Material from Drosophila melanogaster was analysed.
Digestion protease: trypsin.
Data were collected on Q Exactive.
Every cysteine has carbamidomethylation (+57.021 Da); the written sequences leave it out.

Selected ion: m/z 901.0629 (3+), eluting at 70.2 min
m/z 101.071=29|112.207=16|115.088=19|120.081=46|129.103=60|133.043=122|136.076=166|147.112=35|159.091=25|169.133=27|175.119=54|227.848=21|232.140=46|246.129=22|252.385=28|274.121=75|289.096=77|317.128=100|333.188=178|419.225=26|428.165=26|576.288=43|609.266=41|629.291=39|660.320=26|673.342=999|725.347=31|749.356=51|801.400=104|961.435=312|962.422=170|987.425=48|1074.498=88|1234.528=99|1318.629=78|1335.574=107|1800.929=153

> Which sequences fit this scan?
1) GVCLESQTEQAYTCICQPGWTGR	99%

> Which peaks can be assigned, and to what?
y6 = 673.34, y8 = 961.44, y3 = 333.19, immonium Y = 136.08, immonium C(cam) = 133.04, y7 = 801.40, b3 = 317.13, int CQ = 289.10, int CL = 274.12, a2 = 129.10, y1 = 175.12, y2 = 232.14, y5 = 576.29, y10-NH3++ = 609.27, immonium Q = 101.07, immonium W = 159.09, int CL-CO = 246.13